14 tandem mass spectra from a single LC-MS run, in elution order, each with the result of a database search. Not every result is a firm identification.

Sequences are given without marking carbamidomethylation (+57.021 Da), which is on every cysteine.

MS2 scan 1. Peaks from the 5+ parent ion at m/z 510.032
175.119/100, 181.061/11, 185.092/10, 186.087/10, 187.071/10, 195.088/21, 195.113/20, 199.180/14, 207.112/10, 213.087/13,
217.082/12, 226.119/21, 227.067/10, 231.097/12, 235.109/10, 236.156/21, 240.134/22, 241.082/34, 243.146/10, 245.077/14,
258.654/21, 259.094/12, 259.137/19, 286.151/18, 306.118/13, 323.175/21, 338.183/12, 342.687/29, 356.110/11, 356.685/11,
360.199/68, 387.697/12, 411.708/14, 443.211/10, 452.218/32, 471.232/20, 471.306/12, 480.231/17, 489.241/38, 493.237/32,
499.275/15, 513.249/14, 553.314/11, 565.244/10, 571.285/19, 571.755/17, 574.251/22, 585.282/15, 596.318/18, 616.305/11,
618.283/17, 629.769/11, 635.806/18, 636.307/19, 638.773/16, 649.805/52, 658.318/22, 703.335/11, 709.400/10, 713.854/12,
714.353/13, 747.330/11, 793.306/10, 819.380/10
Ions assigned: 175.12 is y1, 360.20 is y3, 489.24 is y4, 618.28 is y5, 747.33 is y6, 480.23 is b4, 411.71 is b6^2, 585.28 is b9^2, 649.81 is b10^2, 713.85 is b11^2, 286.15 is y2-17, 471.23 is y4-18, 714.35 is b11^2 M+1
Rank 1: RHGEWRPSYEKEEDEEEGQR
How sure: 0.99
Other possibilities: nothing close
Formula: C106H156N34O40
Calculated monoisotopic mass: 2545.1218 Da
Share of listed intensity explained: 33%
Measured neutral mass: 2545.124 Da
Order not shown by the fragments: R1-E4, W5-R6, P7-Y9, E12-D14, G18-Q19

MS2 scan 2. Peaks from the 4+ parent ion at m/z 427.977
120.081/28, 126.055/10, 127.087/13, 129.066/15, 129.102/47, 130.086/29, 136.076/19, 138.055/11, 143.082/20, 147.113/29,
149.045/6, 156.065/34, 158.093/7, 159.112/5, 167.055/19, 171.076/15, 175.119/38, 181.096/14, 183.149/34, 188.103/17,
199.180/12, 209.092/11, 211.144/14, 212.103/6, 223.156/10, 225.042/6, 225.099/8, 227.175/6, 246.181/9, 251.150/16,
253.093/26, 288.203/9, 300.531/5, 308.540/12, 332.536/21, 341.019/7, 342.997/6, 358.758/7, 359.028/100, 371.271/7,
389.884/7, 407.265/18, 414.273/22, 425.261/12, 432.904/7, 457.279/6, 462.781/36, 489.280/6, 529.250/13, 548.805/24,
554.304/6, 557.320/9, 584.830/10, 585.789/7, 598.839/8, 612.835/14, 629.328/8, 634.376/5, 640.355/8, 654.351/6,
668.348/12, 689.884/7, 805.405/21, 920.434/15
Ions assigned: 175.12 is y1, 288.20 is y2, 425.26 is y3, 554.30 is y4, 668.35 is y5, 805.41 is y6, 920.43 is y7, 529.25 is y8^2, 585.79 is y9^2, 158.09 is y1-17, 188.10 is a2
Rank 1: NTPILLHDHNEHLR
How sure: 0.99
Other possibilities: nothing close
Formula: C74H117N25O22
Calculated monoisotopic mass: 1707.8805 Da
Share of listed intensity explained: 16%
Measured neutral mass: 1707.879 Da
Order not shown by the fragments: N1-L5

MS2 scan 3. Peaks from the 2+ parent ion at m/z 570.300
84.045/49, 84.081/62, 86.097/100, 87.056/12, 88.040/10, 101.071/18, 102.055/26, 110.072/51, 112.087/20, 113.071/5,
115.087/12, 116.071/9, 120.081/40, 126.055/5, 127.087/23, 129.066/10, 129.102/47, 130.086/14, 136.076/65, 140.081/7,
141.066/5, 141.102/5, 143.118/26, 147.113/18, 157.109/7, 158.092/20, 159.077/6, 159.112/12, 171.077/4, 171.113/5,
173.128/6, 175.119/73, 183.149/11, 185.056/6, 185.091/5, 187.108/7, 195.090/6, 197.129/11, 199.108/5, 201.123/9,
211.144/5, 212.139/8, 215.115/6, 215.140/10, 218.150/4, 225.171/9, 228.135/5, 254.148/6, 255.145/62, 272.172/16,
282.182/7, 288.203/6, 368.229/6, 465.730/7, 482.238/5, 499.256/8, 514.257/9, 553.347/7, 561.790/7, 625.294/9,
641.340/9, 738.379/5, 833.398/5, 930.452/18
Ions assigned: 175.12 is y1, 641.34 is y5, 499.26 is b4, 157.11 is y1-18, 158.09 is y1-17, 215.12 is y2-17, 482.24 is b4-17, 561.79 is precursor-17^2, 86.10 is Imm-L/I, 87.06 is Imm-N, 88.04 is Imm-D, 112.09 is Imm-R-17, 120.08 is Imm-F, 136.08 is Imm-Y
Rank 1: RINDVYFGR
How sure: 0.85
Other possibilities: nothing close
Formula: C51H78N16O14
Calculated monoisotopic mass: 1138.5883 Da
Share of listed intensity explained: 36%
Measured neutral mass: 1138.585 Da
Order not shown by the fragments: R1-D4, V5-G8

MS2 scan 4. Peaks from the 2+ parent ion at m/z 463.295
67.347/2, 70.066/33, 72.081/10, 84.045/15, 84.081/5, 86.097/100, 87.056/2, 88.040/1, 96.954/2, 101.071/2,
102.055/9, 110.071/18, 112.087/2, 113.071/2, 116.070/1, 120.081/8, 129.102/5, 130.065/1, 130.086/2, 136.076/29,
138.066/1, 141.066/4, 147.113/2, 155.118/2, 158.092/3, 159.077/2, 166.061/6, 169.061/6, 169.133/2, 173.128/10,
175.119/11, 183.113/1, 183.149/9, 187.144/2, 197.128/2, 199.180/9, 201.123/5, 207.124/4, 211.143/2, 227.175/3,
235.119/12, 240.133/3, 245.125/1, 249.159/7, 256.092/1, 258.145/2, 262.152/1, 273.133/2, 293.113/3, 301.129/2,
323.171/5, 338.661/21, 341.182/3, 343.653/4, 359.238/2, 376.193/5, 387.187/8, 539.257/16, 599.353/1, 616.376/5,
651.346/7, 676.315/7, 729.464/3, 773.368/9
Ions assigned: 175.12 is y1, 616.38 is y5, 729.46 is y6, 197.13 is b2, 158.09 is y1-17, 599.35 is y5-17, 169.13 is a2, 70.07 is Imm-P, 72.08 is Imm-V, 84.05 is Imm-Q-17, 86.10 is Imm-L/I, 101.07 is Imm-Q, 112.09 is Imm-R-17
Rank 1: VPIQSIIR
How sure: 0.85
Other possibilities: nothing close
Formula: C42H76N12O11
Calculated monoisotopic mass: 924.5757 Da
Share of listed intensity explained: 41%
Measured neutral mass: 924.575 Da
Order not shown by the fragments: V1-P2, Q4-I7
Probable co-eluting peptide: EGSLLLPHYNSR, charge 3, m/z 462.58; its peaks: 262.15 is y2, 376.19 is y3, 387.19 is b4, 539.26 is y4, 676.32 is y5, 773.37 is y6

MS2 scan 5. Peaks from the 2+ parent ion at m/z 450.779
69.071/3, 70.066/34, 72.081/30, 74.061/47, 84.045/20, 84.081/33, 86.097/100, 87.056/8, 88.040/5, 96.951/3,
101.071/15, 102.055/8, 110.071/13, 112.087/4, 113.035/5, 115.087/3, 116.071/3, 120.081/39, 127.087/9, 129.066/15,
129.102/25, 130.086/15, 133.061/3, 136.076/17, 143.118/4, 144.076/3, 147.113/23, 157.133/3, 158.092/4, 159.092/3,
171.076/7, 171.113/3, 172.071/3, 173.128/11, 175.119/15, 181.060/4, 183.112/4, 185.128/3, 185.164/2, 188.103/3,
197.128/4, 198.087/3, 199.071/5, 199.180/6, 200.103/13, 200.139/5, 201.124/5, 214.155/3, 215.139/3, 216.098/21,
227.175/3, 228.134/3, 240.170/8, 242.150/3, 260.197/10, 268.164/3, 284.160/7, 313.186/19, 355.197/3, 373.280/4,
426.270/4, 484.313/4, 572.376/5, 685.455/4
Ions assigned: 147.11 is y1, 260.20 is y2, 373.28 is y3, 572.38 is y5, 685.46 is y6, 216.10 is b2, 129.10 is y1-18, 130.09 is y1-17, 484.31 is y4-17, 198.09 is b2-18, 199.07 is b2-17, 74.06 is a1, 188.10 is a2, 313.19 is int LAQ, 426.27 is int LAQL, 84.05 is Imm-Q-17, 84.08 is Imm-K-17, 86.10 is Imm-L/I, 87.06 is Imm-N, 101.07 is Imm-Q
Rank 1: TNLAQLIK
How sure: 0.98
Other possibilities: nothing close
Formula: C40H73N11O12
Calculated monoisotopic mass: 899.5440 Da
Share of listed intensity explained: 53%
Measured neutral mass: 899.543 Da
Order not shown by the fragments: T1-N2, A4-Q5

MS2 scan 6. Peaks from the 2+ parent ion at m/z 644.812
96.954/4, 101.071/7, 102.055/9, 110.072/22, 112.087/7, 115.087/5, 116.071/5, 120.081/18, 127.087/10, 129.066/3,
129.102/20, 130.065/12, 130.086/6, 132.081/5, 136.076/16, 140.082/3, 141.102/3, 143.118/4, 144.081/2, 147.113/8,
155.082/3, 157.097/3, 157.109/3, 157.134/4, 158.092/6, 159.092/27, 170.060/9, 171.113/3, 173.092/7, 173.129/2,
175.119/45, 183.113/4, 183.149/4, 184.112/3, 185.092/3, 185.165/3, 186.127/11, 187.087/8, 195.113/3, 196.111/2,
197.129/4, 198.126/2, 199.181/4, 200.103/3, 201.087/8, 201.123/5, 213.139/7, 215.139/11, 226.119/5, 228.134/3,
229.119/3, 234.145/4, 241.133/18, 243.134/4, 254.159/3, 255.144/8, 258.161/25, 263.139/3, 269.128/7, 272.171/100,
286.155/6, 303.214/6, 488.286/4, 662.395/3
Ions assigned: 175.12 is y1, 272.17 is y2, 286.16 is b2, 157.11 is y1-18, 158.09 is y1-17, 254.16 is y2-18, 255.14 is y2-17, 258.16 is a2, 102.06 is Imm-E, 112.09 is Imm-R-17, 159.09 is Imm-W
Rank 1: WVEALSDTDPR
How sure: 0.85
Other possibilities: nothing close
Formula: C56H85N15O20
Calculated monoisotopic mass: 1287.6095 Da
Share of listed intensity explained: 42%
Measured neutral mass: 1287.609 Da
Order not shown by the fragments: W1-V2, E3-D9

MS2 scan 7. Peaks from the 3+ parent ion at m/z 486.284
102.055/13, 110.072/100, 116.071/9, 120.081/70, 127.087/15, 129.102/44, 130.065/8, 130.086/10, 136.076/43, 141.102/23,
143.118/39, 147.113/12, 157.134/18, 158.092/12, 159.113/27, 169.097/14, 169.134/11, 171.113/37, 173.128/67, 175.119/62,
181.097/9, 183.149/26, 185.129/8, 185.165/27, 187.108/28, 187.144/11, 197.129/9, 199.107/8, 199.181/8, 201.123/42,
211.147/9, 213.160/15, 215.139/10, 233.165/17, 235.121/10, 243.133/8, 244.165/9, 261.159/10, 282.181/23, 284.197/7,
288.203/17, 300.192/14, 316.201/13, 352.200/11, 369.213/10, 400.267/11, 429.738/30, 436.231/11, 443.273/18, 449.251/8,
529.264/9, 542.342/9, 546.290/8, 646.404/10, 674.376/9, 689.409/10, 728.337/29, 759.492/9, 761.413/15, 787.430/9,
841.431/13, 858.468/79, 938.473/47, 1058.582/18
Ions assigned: 175.12 is y1, 288.20 is y2, 546.29 is y4, 761.41 is y6, 858.47 is y7, 429.74 is y7^2, 1058.58 is y9, 187.11 is b2, 300.19 is b3, 158.09 is y1-17, 529.26 is y4-17, 169.10 is b2-18, 282.18 is b3-18, 159.11 is a2, 102.06 is Imm-E
Rank 1: VSLVSIPSKEELR
How sure: 0.99
Other possibilities: nothing close
Formula: C64H113N17O21
Calculated monoisotopic mass: 1455.8297 Da
Share of listed intensity explained: 27%
Measured neutral mass: 1455.830 Da
Order not shown by the fragments: V1-S2, S5-I6, S8-K9

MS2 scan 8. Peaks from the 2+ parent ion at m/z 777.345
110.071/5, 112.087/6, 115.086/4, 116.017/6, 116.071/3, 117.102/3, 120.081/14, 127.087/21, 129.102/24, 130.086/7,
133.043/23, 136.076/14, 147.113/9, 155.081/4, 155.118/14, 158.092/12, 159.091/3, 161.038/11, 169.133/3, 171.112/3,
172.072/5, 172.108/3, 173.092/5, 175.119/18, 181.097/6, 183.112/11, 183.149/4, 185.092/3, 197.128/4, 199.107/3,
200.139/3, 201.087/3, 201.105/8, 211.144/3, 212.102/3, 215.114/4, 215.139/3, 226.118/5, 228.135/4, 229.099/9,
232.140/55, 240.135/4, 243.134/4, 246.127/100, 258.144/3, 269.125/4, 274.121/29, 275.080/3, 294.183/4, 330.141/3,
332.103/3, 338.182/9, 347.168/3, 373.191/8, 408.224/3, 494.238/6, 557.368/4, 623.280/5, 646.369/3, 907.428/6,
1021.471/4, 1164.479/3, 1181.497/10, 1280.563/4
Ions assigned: 175.12 is y1, 232.14 is y2, 347.17 is y3, 494.24 is y4, 623.28 is y5, 907.43 is y8, 1021.47 is y9, 1181.50 is y10, 1280.56 is y11, 274.12 is b2, 373.19 is b3, 158.09 is y1-17, 215.11 is y2-17, 330.14 is y3-17, 1164.48 is y10-17, 133.04 is a1, 246.13 is a2, 172.07 is int NG, 200.14 is int NL-28, 215.14 is int LE-28, 228.14 is int NL, 243.13 is int LE, 275.08 is int CN, 332.10 is int CNG, 112.09 is Imm-R-17, 120.08 is Imm-F
Rank 1: CLVCNGNLEFDGR
How sure: 0.99
Other possibilities: nothing close
Formula: C63H100N20O22S2
Calculated monoisotopic mass: 1552.6762 Da
Share of listed intensity explained: 59%
Measured neutral mass: 1552.675 Da
Order not shown by the fragments: C1-L2, G6-L8

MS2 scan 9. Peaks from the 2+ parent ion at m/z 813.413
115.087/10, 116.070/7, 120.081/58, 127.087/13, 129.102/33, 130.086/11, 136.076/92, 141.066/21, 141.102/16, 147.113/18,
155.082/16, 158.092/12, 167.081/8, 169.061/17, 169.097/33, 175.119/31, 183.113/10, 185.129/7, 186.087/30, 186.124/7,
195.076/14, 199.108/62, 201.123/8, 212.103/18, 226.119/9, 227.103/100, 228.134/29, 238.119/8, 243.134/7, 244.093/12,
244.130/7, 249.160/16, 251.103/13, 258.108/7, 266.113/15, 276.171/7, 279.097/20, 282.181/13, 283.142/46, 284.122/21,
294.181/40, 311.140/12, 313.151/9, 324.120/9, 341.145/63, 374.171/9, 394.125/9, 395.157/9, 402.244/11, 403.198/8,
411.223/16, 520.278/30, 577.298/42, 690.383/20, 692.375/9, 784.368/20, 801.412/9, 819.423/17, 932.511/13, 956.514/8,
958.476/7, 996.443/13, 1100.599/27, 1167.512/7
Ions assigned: 147.11 is y1, 294.18 is y2, 520.28 is y4, 577.30 is y5, 690.38 is y6, 819.42 is y7, 932.51 is y8, 1100.60 is y10, 186.09 is b2, 283.14 is b3, 129.10 is y1-18, 130.09 is y1-17, 276.17 is y2-18, 801.41 is y7-18, 169.06 is b2-17, 266.11 is b3-17, 395.16 is b4-17, 158.09 is a2, 282.18 is int PAI, 284.12 is int GPE, 341.15 is int NPE, 374.17 is int PEF, 411.22 is int PAIE, 120.08 is Imm-F
Rank 1: ANPENPAIELGPEFK
How sure: 0.99
Other possibilities: nothing close
Formula: C73H112N18O24
Calculated monoisotopic mass: 1624.8097 Da
Share of listed intensity explained: 44%
Measured neutral mass: 1624.811 Da
Order not shown by the fragments: A1-N2, E4-N5, P6-A7, P12-E13

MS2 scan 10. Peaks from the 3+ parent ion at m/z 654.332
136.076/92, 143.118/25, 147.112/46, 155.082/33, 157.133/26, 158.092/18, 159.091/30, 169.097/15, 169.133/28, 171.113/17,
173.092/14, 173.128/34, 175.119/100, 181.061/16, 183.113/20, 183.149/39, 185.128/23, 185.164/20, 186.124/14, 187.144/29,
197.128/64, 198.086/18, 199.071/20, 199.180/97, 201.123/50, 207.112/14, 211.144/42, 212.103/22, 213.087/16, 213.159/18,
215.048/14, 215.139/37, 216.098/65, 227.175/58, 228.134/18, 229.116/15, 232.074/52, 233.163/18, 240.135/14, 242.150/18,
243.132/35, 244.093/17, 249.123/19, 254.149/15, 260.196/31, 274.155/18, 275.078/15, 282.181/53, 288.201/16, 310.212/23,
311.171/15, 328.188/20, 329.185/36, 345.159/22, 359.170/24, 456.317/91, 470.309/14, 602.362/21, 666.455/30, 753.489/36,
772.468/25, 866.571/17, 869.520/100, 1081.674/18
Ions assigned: 175.12 is y1, 288.20 is y2, 602.36 is y5, 772.47 is y7, 869.52 is y8, 232.07 is b2, 345.16 is b3, 158.09 is y1-17, 470.31 is y4-18
Rank 1: ACIVTCGGLCPGLNTVIR
How sure: 0.65
Other possibilities: ACIVTCGGLCPGINTVIR (prob. 0.25)
I/L variants: identical fragment masses.
Measured neutral mass: 1959.974 Da

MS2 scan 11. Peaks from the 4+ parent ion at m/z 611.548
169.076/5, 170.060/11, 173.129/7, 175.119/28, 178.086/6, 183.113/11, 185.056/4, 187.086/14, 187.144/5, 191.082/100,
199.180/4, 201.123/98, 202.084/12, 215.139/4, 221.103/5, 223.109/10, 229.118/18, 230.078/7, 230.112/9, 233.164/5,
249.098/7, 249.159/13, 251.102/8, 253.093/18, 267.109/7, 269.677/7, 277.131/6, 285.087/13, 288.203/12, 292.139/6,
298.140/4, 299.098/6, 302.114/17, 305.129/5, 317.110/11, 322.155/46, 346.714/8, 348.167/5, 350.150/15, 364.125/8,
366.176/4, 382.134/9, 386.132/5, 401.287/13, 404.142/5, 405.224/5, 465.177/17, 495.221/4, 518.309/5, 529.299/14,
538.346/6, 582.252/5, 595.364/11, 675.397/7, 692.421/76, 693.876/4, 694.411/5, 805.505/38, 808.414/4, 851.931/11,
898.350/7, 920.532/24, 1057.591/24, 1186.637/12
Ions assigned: 175.12 is y1, 288.20 is y2, 401.29 is y3, 538.35 is y4, 269.68 is y4^2, 595.36 is y5, 692.42 is y6, 346.71 is y6^2, 805.51 is y7, 920.53 is y8, 1057.59 is y9, 529.30 is y9^2, 1186.64 is y10, 693.88 is y12^2, 808.41 is y14^2, 851.93 is y15^2, 350.15 is b2, 465.18 is b3, 675.40 is y6-17, 322.16 is a2, 173.13 is int SL-28, 183.11 is int SL-18, 201.12 is int SL, 202.08 is int SN, 223.11 is int YS-28, 229.12 is int DL, 230.08 is int ND, 249.10 is int EH-18, 251.10 is int YS, 253.09 is int HD, 267.11 is int EH, 292.14 is int PGH, 299.10 is int SND-18, 302.11 is int WD, 317.11 is int SND, 364.13 is int EHD-18, 366.18 is int HDL, 382.13 is int EHD, 404.14 is int SNDS, 405.22 is int LPGH, 495.22 is int LEHD, 518.31 is int PGHLL
Rank 1: YWDLYSNDSLEHDLPGHLLR
How sure: 0.99
Other possibilities: nothing close
Formula: C111H159N29O34
Calculated monoisotopic mass: 2442.1604 Da
Share of listed intensity explained: 73%
Measured neutral mass: 2442.163 Da
Order not shown by the fragments: Y1-W2, L4-Y5, N7-D8, S9-L10

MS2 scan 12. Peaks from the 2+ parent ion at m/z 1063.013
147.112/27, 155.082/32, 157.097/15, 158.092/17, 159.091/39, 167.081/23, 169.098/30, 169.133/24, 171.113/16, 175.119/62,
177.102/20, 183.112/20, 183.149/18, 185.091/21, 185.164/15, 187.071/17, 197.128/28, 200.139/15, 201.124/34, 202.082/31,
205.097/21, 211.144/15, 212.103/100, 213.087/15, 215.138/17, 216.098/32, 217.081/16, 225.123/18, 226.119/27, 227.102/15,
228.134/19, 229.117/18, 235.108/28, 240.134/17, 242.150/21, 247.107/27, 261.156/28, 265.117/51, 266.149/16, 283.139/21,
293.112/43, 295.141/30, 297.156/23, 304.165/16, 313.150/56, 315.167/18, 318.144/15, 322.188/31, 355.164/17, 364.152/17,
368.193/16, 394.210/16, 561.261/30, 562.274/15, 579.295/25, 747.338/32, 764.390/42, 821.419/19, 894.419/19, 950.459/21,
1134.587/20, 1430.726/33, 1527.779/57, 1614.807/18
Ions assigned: 175.12 is y1, 322.19 is y2, 579.30 is y5, 821.42 is y7, 950.46 is y8, 1134.59 is y10, 1430.73 is y13, 1527.78 is y14, 764.39 is y14^2, 1614.81 is y15, 293.11 is b2, 364.15 is b3, 158.09 is y1-17, 265.12 is a2, 266.15 is int PPA, 297.16 is int PAQ, 368.19 is int PAQA, 394.21 is int PPAQ
Rank 1: EYAFSPPAQAIELEAGEFR
How sure: 0.98
Other possibilities: nothing close
Formula: C97H141N23O31
Calculated monoisotopic mass: 2124.0164 Da
Share of listed intensity explained: 32%
Measured neutral mass: 2124.011 Da
Order not shown by the fragments: E1-Y2, P7-Q9, A10-I11, L13-E14, A15-E17

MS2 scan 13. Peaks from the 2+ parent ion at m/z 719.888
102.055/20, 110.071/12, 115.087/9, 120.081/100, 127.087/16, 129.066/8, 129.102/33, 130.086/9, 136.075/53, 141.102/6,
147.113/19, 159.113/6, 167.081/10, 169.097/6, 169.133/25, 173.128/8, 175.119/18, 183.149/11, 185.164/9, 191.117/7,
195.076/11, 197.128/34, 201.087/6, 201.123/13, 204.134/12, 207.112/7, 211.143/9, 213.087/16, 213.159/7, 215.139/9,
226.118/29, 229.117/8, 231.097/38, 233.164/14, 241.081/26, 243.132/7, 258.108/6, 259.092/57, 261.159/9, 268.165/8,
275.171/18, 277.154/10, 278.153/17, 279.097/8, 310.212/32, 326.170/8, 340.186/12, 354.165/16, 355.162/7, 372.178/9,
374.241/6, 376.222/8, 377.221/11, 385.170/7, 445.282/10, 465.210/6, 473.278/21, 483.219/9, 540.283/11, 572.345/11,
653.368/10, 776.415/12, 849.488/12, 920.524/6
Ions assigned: 147.11 is y1, 278.15 is y2, 377.22 is y3, 540.28 is y4, 653.37 is y5, 849.49 is y7, 920.52 is y8, 259.09 is b2, 372.18 is b3, 129.10 is y1-18, 130.09 is y1-17, 241.08 is b2-18, 354.17 is b3-18, 102.06 is a1, 231.10 is a2, 141.10 is int AP-28, 169.10 is int AP, 169.13 is int PV-28, 185.16 is int VL-28, 197.13 is int PV, 213.16 is int VL, 215.14 is int EL-28, 233.16 is int LF-28, 243.13 is int EL, 261.16 is int LF, 268.17 is int APV, 277.15 is int LY, 310.21 is int PVL, 376.22 is int VLY, 473.28 is int PVLY, 572.35 is int PVLYV, 120.08 is Imm-F, 136.08 is Imm-Y
Rank 1: EELFAPVLYVMK
How sure: 0.99
Other possibilities: nothing close
Formula: C69H107N13O18S
Calculated monoisotopic mass: 1437.7578 Da
Share of listed intensity explained: 67%
Measured neutral mass: 1437.761 Da
Order not shown by the fragments: P6-V7

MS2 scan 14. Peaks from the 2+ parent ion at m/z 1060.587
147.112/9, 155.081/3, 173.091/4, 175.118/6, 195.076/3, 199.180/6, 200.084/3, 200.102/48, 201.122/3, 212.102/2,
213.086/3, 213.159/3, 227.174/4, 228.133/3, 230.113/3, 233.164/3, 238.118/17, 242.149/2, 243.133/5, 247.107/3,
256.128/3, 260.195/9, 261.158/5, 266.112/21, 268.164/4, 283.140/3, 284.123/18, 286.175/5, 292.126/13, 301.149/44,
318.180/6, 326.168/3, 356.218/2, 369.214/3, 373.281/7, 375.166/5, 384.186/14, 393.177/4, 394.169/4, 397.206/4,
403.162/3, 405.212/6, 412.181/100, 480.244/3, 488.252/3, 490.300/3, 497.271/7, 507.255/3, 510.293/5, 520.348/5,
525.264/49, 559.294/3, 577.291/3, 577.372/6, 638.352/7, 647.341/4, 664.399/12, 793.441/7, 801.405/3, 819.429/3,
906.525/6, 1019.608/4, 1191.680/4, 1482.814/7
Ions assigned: 147.11 is y1, 260.20 is y2, 373.28 is y3, 520.35 is y4, 577.37 is y5, 664.40 is y6, 793.44 is y7, 906.53 is y8, 1019.61 is y9, 1482.81 is y13, 213.09 is b2, 284.12 is b3, 412.18 is b4, 525.26 is b5, 638.35 is b6, 801.41 is b7, 195.08 is b2-18, 266.11 is b3-18, 394.17 is b4-18, 507.26 is b5-18, 256.13 is a3, 384.19 is a4, 497.27 is a5, 155.08 is int TA-18, 173.09 is int TA, 199.18 is int LI-28, 200.10 is int AQ, 212.10 is int QT-18, 227.17 is int LI, 230.11 is int QT, 233.16 is int FL-28, 242.15 is int QL, 243.13 is int LE, 261.16 is int FL, 268.16 is int TAL-18, 283.14 is int TAQ-18, 286.18 is int TAL, 292.13 is int YQ, 301.15 is int TAQ, 318.18 is int GFL, 356.22 is int LLE, 375.17 is int YQT-18, 393.18 is int YQT, 405.21 is int IYQ
Rank 1: [Gln->pyro-Glu]-QTAQLIYQTALLESGFLLK
How sure: 0.99
Other possibilities: nothing close
Formula: C99H158N22O29
Calculated monoisotopic mass: 2119.1565 Da
Share of listed intensity explained: 86%
Measured neutral mass: 2119.159 Da
Order not shown by the fragments: Q1-T2, Q8-A10

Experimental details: Peptides were generated by digestion with trypsin. The spectra were recorded with HCD fragmentation.